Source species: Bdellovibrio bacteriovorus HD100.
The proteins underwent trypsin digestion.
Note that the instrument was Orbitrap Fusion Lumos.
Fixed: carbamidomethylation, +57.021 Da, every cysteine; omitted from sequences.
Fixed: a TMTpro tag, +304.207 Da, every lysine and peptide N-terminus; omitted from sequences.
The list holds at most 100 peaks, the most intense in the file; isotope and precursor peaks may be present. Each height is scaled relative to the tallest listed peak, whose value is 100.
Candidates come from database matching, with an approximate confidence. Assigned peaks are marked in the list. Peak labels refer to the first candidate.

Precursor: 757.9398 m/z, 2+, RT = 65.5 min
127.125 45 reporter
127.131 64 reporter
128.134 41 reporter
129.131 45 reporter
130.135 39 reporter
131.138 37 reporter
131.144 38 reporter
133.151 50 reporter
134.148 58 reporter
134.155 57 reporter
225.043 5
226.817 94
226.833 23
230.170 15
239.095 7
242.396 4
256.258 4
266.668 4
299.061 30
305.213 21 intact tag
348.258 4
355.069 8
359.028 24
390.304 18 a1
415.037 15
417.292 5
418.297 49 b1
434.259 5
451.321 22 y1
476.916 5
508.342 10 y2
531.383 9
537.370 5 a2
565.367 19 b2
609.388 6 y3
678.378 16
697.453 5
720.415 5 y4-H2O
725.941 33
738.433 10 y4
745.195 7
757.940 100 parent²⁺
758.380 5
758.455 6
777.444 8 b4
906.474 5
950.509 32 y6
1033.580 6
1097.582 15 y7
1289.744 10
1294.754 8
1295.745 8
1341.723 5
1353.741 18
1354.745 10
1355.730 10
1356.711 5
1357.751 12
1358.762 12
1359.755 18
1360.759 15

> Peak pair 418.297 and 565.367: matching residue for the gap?
gap=147.070; residue=phenylalanine (F); residue mass=147.068

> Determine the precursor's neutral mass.
Taking the proton mass 1.00728 off the m/z and then multiplying by 2 gives 1513.865 Da.

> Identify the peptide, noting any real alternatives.
IFPDETGK
Probability: 99%
Other candidates: none

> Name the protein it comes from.
D-aminoacyl-tRNA deacylase (dtd, Q6MMK8), residues 54 to 61.

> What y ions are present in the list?
y1, y2, y3, y4, y6 and y7.